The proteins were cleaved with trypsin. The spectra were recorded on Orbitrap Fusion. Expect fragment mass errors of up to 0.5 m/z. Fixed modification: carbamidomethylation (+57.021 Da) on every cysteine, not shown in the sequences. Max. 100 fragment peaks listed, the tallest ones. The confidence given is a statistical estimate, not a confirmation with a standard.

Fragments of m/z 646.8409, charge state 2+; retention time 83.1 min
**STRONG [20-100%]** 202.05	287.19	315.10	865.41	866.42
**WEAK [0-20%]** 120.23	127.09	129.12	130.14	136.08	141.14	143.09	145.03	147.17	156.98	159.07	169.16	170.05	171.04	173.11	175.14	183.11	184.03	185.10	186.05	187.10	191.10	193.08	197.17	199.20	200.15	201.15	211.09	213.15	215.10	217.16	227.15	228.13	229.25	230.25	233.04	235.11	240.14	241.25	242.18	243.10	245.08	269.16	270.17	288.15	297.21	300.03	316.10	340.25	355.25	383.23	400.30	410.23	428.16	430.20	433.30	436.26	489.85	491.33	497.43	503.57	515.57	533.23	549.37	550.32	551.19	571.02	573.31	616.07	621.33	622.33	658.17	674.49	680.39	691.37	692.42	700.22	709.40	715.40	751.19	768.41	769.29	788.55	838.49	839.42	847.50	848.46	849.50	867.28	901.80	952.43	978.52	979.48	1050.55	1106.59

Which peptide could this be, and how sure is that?
1. SGGLLPFANFNR (0.99)

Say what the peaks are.
y7 at 865.41; a4 at 287.19; y7 isotope at 866.42; b4 at 315.10; b3 at 202.05; y1 at 175.14; y7^2 at 433.30; y5 at 621.33; y8 at 978.52; y6 at 768.41; a5 at 400.30; y7-NH3 at 848.46; b4-H2O at 297.21; b5 at 428.16; b5-H2O at 410.23; y4 at 550.32; y3 at 436.26; y8 isotope at 979.48; immonium F at 120.23; y8^2 at 489.85; y5 isotope at 622.33; y4-NH3 at 533.23; y7-NH3 isotope at 849.50; y6 isotope at 769.29